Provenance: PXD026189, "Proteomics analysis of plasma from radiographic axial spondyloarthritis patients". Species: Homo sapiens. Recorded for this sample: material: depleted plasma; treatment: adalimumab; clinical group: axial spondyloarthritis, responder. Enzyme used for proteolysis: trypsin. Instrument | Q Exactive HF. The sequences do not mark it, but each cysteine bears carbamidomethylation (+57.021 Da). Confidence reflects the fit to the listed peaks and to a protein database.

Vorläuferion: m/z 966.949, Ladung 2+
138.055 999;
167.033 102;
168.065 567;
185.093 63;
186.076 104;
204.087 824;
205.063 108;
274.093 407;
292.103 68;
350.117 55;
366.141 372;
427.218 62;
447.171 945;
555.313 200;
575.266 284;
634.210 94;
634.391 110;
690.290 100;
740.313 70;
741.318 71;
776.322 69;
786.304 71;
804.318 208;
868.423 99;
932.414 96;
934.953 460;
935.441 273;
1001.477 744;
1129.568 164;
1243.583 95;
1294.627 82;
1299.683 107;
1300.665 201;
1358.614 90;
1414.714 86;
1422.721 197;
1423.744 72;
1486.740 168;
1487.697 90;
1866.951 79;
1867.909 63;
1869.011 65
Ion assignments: 205.06 [b2]; 350.12 [y3]; 427.22 [int(PTID)]; 447.17 [y4]; 555.31 [int(PTIDK)]; 575.27 [y5]; 634.21 [b6]; 690.29 [y6]; 776.32 [a8]; 786.30 [b8-H2O]; 804.32 [b8]; 932.41 [b9]; 1001.48 [y9]; 1129.57 [y10]; 1243.58 [b12]; 1294.63 [b13-CH4SO]; 1299.68 [y12]; 1358.61 [b13]; 1414.71 [y13]; 1422.72 [b14-CH4SO]; 1486.74 [b14]
Top candidate: GM[+15.9949]ADQDGLKPTIDKPSED
Confidence: very strong
Modified residues: oxidation on M2
Calculated mass: 1931.8782 Da
Source protein: Inter-alpha-trypsin inhibitor heavy chain H1 (ITIH1, P19827)
Position in protein: 613-630
Organism: Homo sapiens
Stretches of unproven order: G1-M2, A3-Q5, G7-L8, P10-I12, S16-D18